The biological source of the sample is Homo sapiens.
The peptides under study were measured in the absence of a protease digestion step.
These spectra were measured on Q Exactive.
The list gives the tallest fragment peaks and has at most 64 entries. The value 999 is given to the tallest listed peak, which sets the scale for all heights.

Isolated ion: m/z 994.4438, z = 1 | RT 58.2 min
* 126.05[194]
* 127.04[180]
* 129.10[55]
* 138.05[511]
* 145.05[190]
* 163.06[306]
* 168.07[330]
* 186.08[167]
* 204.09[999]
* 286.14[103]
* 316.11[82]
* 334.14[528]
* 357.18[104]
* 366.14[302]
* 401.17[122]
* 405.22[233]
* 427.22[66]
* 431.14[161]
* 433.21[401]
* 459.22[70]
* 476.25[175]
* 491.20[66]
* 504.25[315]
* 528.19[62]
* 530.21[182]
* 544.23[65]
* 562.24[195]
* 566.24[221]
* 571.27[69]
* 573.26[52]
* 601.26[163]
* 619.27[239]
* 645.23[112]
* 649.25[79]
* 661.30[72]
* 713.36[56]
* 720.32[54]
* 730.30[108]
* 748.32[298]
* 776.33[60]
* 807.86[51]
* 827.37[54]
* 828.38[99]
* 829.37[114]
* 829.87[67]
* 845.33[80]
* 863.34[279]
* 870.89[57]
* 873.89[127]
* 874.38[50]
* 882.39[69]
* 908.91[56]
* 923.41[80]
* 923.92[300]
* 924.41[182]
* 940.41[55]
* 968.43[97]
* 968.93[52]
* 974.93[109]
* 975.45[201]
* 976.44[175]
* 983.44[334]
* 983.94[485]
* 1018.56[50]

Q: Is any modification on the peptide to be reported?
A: Negative.

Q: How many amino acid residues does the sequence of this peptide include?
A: Number of residues: 9.

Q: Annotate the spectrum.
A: 491.20 y4+, 562.24 y5+, 661.30 y6+, 776.33 y7+, 334.14 b3+, 433.21 b4+, 504.25 b5+, 619.27 b6+, 748.32 b7+, 863.34 b8+, 544.23 y5-H2O+, 601.26 b6-H2O+, 730.30 b7-H2O+, 845.33 b8-H2O+, 476.25 a5+, 720.32 a7+, 286.14 int DVA, 316.11 int ADE, 401.17 int DVAD, 431.14 int ADED

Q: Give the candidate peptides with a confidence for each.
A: AFDVADEDI
Reliability: secure
Other contenders: none found

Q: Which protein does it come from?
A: Protein phosphatase 1 regulatory subunit 12A (PPP1R12A, O14974), residues 268 to 276.

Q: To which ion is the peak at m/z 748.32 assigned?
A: The identity of the m/z 748.32 peak is b7+: the first 7 residues (AFDVADE), charge 1+.